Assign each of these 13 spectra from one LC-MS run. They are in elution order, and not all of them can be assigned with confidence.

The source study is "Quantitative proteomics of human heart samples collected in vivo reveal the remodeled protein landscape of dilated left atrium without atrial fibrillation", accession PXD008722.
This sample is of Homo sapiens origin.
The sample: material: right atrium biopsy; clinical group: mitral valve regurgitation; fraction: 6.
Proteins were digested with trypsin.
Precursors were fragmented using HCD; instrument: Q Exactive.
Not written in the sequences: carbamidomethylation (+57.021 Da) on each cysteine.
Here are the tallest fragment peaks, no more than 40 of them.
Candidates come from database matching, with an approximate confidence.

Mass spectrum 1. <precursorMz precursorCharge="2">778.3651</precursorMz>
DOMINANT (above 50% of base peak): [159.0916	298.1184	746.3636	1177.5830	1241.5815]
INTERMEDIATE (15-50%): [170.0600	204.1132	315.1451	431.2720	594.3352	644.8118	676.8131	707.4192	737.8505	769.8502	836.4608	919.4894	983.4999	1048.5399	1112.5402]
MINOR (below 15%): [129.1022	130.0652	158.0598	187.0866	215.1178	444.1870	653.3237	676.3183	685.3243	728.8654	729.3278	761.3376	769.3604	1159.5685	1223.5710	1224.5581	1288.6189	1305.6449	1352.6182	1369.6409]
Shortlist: {"WQEEM[Oxidation]ELYRQK": "99%"}
Modifications: oxidation on M5
Molecular formula: C68H102N18O22S
Protein match: Apolipoprotein A-I (APOA1, P02647)
Position in protein: 132-142
Observed mass: 1554.716 Da
Interpreted peaks: 129.1022 y1-H2O; 159.0916 immonium W; 298.1184 b2-NH3; 315.1451 b2; 431.2720 y3; 444.1870 b3; 594.3352 y4; 653.3237 y10-CH4SO++; 676.3183 y10-H2O++; 676.8131 y10-NH3++; 685.3243 y10++; 707.4192 y5; 746.3636 parent-CH4SO++; 769.3604 parent-H2O++; 769.8502 parent-NH3++; 836.4608 y6; 983.4999 y7; 1048.5399 y8-CH4SO; 1112.5402 y8; 1177.5830 y9-CH4SO; 1223.5710 y9-H2O; 1224.5581 y9-NH3; 1241.5815 y9; 1305.6449 y10-CH4SO; 1352.6182 y10-NH3; 1369.6409 y10

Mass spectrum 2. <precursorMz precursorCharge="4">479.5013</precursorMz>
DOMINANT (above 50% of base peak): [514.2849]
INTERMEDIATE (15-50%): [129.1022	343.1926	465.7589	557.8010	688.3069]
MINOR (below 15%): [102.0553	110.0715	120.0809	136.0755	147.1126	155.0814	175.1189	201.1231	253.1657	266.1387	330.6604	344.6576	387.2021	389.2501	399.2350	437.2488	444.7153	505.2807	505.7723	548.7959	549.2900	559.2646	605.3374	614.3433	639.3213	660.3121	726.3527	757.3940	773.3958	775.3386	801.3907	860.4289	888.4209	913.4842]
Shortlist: {"LRECELSPGVNRDLTR": "99%"}
Modifications: only the fixed ones
Molecular formula: C78H135N27O27S
Protein match: Serrate RNA effector molecule homolog (SRRT, Q9BXP5)
Position in protein: 487-502
Observed mass: 1913.976 Da
Interpreted peaks: 102.0553 immonium E; 155.0814 int. PG; 175.1189 y1; 201.1231 int. LS; 253.1657 b2-NH3; 343.1926 y9+++; 344.6576 b5++; 389.2501 y3; 399.2350 b3; 437.2488 y7++; 444.7153 b7++; 465.7589 y8++; 505.2807 y9-H2O++; 505.7723 y9-NH3++; 514.2849 y9++; 548.7959 y10-H2O++; 549.2900 y10-NH3++; 557.8010 y10++; 559.2646 b4; 605.3374 y11-H2O++; 614.3433 y11++; 639.3213 int. PGVNRD; 660.3121 a5; 688.3069 b5; 757.3940 y6-NH3; 773.3958 a6; 801.3907 b6; 860.4289 a7; 888.4209 b7; 913.4842 y8-NH3

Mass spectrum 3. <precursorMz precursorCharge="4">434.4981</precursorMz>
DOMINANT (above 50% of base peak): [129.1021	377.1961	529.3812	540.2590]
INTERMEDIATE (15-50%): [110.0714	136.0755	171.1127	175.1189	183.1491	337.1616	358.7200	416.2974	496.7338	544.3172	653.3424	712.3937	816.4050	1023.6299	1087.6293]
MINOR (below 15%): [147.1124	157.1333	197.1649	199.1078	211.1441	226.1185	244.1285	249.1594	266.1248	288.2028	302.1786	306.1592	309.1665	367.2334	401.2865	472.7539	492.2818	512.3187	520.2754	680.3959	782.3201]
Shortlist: {"TPIAAGHPSM[Oxidation]NLLLRK": "90%"}
Modifications: oxidation on M10
Molecular formula: C76H131N23O21S
Protein match: Isocitrate dehydrogenase [NAD] subunit alpha, mitochondrial (IDH3A, P50213)
Position in protein: 101-116
Observed mass: 1733.963 Da
Interpreted peaks: 110.0714 immonium H; 129.1021 y1-H2O; 147.1124 y1; 171.1127 a2; 199.1078 b2; 266.1248 int. AGH; 337.1616 int. AAGH; 416.2974 y3; 512.3187 y9-CH4SO++; 529.3812 y4; 544.3172 y9++; 680.3959 y13-CH4SO++; 712.3937 y13++; 1023.6299 y9-CH4SO; 1087.6293 y9

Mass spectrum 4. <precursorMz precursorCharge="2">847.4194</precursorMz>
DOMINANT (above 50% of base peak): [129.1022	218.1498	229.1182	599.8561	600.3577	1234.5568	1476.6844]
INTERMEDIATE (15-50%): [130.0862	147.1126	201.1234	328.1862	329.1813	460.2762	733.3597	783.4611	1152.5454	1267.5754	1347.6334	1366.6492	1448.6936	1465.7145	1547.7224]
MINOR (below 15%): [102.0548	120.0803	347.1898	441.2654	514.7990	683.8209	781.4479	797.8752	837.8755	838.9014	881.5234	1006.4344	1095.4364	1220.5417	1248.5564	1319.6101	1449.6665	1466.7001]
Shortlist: {"VEVVDEERYDIEAK": "99%"}
Modifications: none
Molecular formula: C73H116N18O28
Protein match: Troponin I, slow skeletal muscle (TNNI1, P19237)
Position in protein: 73-86
Observed mass: 1692.824 Da
Interpreted peaks: 102.0548 immonium E; 129.1022 y1-H2O; 130.0862 y1-NH3; 147.1126 y1; 201.1234 a2; 218.1498 y2; 229.1182 b2; 328.1862 b3; 329.1813 y3-H2O; 347.1898 y3; 460.2762 y4; 683.8209 y11++; 733.3597 y12++; 797.8752 y13++; 838.9014 parent-NH3++; 1152.5454 y9; 1234.5568 b10; 1267.5754 y10; 1347.6334 b11; 1366.6492 y11; 1448.6936 y12-NH3; 1465.7145 y12; 1476.6844 b12; 1547.7224 b13

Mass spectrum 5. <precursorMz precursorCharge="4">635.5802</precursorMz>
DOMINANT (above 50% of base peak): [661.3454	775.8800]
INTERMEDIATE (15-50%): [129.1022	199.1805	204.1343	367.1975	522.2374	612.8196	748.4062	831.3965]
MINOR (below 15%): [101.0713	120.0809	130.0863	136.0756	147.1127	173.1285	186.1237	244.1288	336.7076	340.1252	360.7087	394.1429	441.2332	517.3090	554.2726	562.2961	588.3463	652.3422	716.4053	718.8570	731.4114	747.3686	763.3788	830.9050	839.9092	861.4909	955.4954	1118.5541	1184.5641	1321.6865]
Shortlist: {"IIKDFMIQGGDPTGTGRGGASIYGK": "90%"}
Modifications: none
Molecular formula: C111H179N31O35S
Protein match: Peptidyl-prolyl cis-trans isomerase-like 1 (PPIL1, Q9Y3C6)
Position in protein: 56-80
Observed mass: 2538.292 Da
Interpreted peaks: 101.0713 immonium Q; 120.0809 immonium F; 129.1022 y1-H2O; 130.0863 y1-NH3; 136.0756 immonium Y; 147.1127 y1; 186.1237 y2-H2O; 199.1805 a2; 204.1343 y2; 244.1288 int. KD; 367.1975 y3; 394.1429 int. DFM; 441.2332 y14+++; 522.2374 int. KDFM; 562.2961 y12++; 612.8196 y13++; 652.3422 y14-H2O++; 661.3454 y14++; 718.8570 y15++; 747.3686 y16++; 748.4062 b6; 775.8800 y17++; 830.9050 y18-H2O++; 831.3965 y18-NH3++; 839.9092 y18++; 861.4909 b7; 1321.6865 y14

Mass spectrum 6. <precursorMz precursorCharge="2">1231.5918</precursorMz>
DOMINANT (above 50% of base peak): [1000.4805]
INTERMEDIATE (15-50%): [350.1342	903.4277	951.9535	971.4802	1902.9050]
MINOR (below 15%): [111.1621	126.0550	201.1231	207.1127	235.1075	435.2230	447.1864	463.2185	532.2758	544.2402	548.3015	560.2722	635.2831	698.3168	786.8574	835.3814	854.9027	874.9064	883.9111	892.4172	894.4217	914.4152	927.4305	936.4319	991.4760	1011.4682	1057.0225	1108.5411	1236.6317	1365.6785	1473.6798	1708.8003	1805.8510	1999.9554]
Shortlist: {"SFDIPPPPMDEKHPYYNSISK": "99%"}
Modifications: none
Molecular formula: C113H164N26O34S
Protein match: Phosphoglycerate mutase 2 (PGAM2, P15259)
Position in protein: 118-138
Observed mass: 2461.169 Da
Interpreted peaks: 201.1231 int. SI; 207.1127 a2; 235.1075 b2; 350.1342 b3; 435.2230 a4; 463.2185 b4; 532.2758 a5; 548.3015 y5; 560.2722 b5; 635.2831 int. PPPPMD; 698.3168 int. PPMDEK; 854.9027 y14++; 894.4217 y15-H2O++; 903.4277 y15++; 951.9535 y16++; 971.4802 y8; 991.4760 y17-H2O++; 1000.4805 y17++; 1057.0225 y18++; 1108.5411 y9; 1236.6317 y10; 1365.6785 y11; 1473.6798 b13-H2O; 1708.8003 y14; 1805.8510 y15; 1902.9050 y16; 1999.9554 y17

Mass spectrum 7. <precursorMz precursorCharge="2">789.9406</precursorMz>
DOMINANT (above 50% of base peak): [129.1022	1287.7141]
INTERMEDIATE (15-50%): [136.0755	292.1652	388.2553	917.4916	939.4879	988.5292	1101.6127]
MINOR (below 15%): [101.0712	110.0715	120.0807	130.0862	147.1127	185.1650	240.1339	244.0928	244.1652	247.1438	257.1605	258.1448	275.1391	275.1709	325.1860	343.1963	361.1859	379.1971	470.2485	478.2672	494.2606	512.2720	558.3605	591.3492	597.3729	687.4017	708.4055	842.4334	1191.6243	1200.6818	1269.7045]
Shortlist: {"YKSVLAETEGILQK": "99%"}
Modifications: none
Molecular formula: C71H119N17O23
Protein match: Kinectin (KTN1, Q86UP2)
Position in protein: 1139-1152
Observed mass: 1577.867 Da
Interpreted peaks: 101.0712 immonium Q; 129.1022 y1-H2O; 130.0862 y1-NH3; 136.0755 immonium Y; 147.1127 y1; 257.1605 y2-H2O; 258.1448 y2-NH3; 275.1391 b2-NH3; 275.1709 y2; 292.1652 b2; 361.1859 b3-H2O; 379.1971 b3; 388.2553 y3; 478.2672 b4; 558.3605 y5; 591.3492 b5; 687.4017 y6; 708.4055 y13++; 917.4916 y8; 988.5292 y9; 1101.6127 y10; 1191.6243 b11; 1200.6818 y11; 1269.7045 y12-H2O; 1287.7141 y12

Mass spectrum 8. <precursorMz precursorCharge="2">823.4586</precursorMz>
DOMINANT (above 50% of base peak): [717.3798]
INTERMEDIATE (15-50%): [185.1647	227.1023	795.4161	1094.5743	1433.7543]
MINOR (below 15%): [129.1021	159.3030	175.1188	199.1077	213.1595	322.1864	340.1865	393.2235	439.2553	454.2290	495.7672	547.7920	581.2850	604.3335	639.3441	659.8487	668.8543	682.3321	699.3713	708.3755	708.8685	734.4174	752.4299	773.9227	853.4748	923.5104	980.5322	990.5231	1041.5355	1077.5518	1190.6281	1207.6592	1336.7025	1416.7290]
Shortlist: {"VIPELNGKLTGMAFR": "99%"}
Modifications: none
Molecular formula: C74H124N20O20S
Protein match: Glyceraldehyde-3-phosphate dehydrogenase (GAPDH, P04406)
Position in protein: 220-234
Observed mass: 1644.903 Da
Interpreted peaks: 175.1188 y1; 185.1647 a2; 199.1077 int. PE-CO; 213.1595 b2; 227.1023 int. PE; 322.1864 y2; 340.1865 int. IPE; 393.2235 y3; 439.2553 b4; 454.2290 int. PELN; 547.7920 y10++; 581.2850 y5; 604.3335 y11++; 639.3441 int. PELNGK; 659.8487 y12-H2O++; 668.8543 y12++; 682.3321 y6; 708.3755 y13-H2O++; 708.8685 y13-NH3++; 717.3798 y13++; 773.9227 y14++; 795.4161 y7; 923.5104 y8; 980.5322 y9; 1077.5518 y10-NH3; 1094.5743 y10; 1190.6281 y11-NH3; 1207.6592 y11; 1336.7025 y12; 1416.7290 y13-NH3; 1433.7543 y13

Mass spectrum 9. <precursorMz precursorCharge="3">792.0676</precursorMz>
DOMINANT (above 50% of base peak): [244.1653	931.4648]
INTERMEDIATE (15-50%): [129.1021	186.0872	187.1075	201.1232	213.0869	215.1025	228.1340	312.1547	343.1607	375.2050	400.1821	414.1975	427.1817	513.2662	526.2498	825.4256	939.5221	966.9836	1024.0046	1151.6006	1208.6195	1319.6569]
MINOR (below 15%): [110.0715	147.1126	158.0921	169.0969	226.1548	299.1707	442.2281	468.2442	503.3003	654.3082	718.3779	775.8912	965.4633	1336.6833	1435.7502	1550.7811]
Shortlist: {"VDINAPDVDVQGPDWHLKMPK": "99%"}
Modifications: none
Molecular formula: C106H164N28O32S
Protein match: Neuroblast differentiation-associated protein AHNAK (AHNAK, Q09666)
Observed mass: 2373.181 Da
Interpreted peaks: 110.0715 immonium H; 129.1021 y1-H2O; 147.1126 y1; 158.0921 int. NA-CO; 169.0969 int. AP; 186.0872 int. NA; 187.1075 a2; 213.0869 int. PD; 215.1025 b2; 226.1548 y2-H2O; 228.1340 int. IN; 244.1653 y2; 299.1707 int. INA; 312.1547 int. PDV; 343.1607 int. DIN; 375.2050 y3; 400.1821 int. DVQG; 414.1975 int. DINA; 427.1817 int. PDVD; 442.2281 b4; 503.3003 y4; 513.2662 b5; 526.2498 int. PDVDV; 654.3082 int. PDVDVQ; 718.3779 y12++; 775.8912 y13++; 825.4256 y14++; 931.4648 y16++; 939.5221 y7; 966.9836 y17++; 1024.0046 y18++; 1151.6006 y9; 1208.6195 y10; 1319.6569 y11-NH3; 1336.6833 y11; 1435.7502 y12; 1550.7811 y13

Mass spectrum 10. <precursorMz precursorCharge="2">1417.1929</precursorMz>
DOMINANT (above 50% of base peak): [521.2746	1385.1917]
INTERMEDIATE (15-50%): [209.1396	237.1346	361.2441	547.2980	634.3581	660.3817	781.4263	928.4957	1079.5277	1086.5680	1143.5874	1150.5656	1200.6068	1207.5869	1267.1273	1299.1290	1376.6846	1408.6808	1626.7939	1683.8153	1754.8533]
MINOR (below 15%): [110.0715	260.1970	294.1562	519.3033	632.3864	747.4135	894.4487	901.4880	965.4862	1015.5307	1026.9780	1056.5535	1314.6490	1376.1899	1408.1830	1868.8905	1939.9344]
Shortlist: {"HVGPGVLSM[Oxidation]ANAGPNTNGSQFFICTIK": "99%"}
Modifications: oxidation on M9
Molecular formula: C123H193N35O38S2
Protein match: Peptidyl-prolyl cis-trans isomerase F, mitochondrial (PPIF, P30405)
Position in protein: 134-160
Observed mass: 2832.371 Da
Interpreted peaks: 110.0715 immonium H; 209.1396 a2; 237.1346 b2; 260.1970 y2; 294.1562 b3; 361.2441 y3; 519.3033 a6; 521.2746 y4; 547.2980 b6; 632.3864 a7; 634.3581 y5; 660.3817 b7; 747.4135 b8; 781.4263 y6; 894.4487 b9; 901.4880 b10-CH4SO; 928.4957 y7; 965.4862 b10; 1015.5307 b11-CH4SO; 1026.9780 b21++; 1056.5535 y8; 1079.5277 b11; 1086.5680 b12-CH4SO; 1143.5874 y9; 1150.5656 b12; 1200.6068 y10; 1207.5869 b13; 1267.1273 y25-CH4SO++; 1299.1290 y25++; 1314.6490 y11; 1385.1917 parent-CH4SO++; 1408.1830 parent-H2O++; 1408.6808 parent-NH3++; 1626.7939 y14; 1683.8153 y15; 1754.8533 y16; 1868.8905 y17; 1939.9344 y18

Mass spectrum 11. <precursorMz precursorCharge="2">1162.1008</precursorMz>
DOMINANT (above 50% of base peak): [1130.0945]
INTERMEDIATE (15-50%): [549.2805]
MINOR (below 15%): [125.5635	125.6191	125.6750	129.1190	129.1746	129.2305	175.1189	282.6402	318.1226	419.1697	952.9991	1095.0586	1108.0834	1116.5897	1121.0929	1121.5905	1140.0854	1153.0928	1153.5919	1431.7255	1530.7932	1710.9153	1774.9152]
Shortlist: {"LTGM[Oxidation]AFRVPTANVSVVDLTCR": "90%"}
Modifications: oxidation on M4
Molecular formula: C99H167N29O31S2
Protein match: Glyceraldehyde-3-phosphate dehydrogenase (GAPDH, P04406)
Position in protein: 228-248
Observed mass: 2322.187 Da
Interpreted peaks: 175.1189 y1; 318.1226 y2-NH3; 419.1697 y3-NH3; 549.2805 y4; 952.9991 y17++; 1130.0945 parent-CH4SO++; 1153.0928 parent-H2O++; 1153.5919 parent-NH3++; 1431.7255 y13; 1530.7932 y14; 1710.9153 b17-CH4SO; 1774.9152 b17

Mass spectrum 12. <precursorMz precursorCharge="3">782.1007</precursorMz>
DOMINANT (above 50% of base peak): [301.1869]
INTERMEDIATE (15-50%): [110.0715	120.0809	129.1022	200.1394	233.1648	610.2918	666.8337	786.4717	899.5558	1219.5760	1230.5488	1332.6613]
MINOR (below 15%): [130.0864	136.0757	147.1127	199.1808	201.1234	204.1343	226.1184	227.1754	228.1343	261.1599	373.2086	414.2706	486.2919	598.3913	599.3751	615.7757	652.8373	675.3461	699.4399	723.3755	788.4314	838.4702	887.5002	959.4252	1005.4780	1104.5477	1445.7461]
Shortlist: {"LFAQQCKEVDILISTALIPGK": "99%"}
Modifications: only the fixed ones
Molecular formula: C106H178N26O31S
Protein match: NAD(P) transhydrogenase, mitochondrial (NNT, Q13423)
Position in protein: 303-323
Observed mass: 2343.280 Da
Interpreted peaks: 120.0809 immonium F; 129.1022 y1-H2O; 130.0864 y1-NH3; 147.1127 y1; 199.1808 int. IL-CO; 201.1234 int. IS; 204.1343 y2; 227.1754 int. IL; 233.1648 a2; 261.1599 b2; 301.1869 y3; 373.2086 int. ISTA; 414.2706 y4; 598.3913 y6; 610.2918 b10++; 666.8337 b11++; 699.4399 y7; 723.3755 b12++; 786.4717 y8; 899.5558 y9; 1005.4780 b8; 1104.5477 b9; 1219.5760 b10; 1332.6613 b11; 1445.7461 b12

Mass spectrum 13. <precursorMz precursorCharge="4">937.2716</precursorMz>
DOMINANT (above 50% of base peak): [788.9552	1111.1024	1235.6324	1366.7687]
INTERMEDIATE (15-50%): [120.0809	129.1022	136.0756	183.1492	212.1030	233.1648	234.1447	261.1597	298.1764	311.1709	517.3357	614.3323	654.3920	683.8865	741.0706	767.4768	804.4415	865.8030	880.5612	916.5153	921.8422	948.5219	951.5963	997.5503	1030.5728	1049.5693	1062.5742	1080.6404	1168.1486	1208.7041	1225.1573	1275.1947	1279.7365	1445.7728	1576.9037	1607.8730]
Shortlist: {"IFSPNVVNLTLVDLPGMTKVPVGDQPKDIELQIR": "60%"}
Observed mass: 3745.057 Da
Interpreted peaks: 120.0809 immonium F; 233.1648 a2; 261.1597 b2; 311.1709 int. PNV; 614.3323 int. PGMTKV; 741.0706 y20+++; 804.4415 y14++; 1062.5742 y19++; 1111.1024 y20++; 1168.1486 b22++; 1225.1573 y22++; 1279.7365 b12-H2O; 1607.8730 y14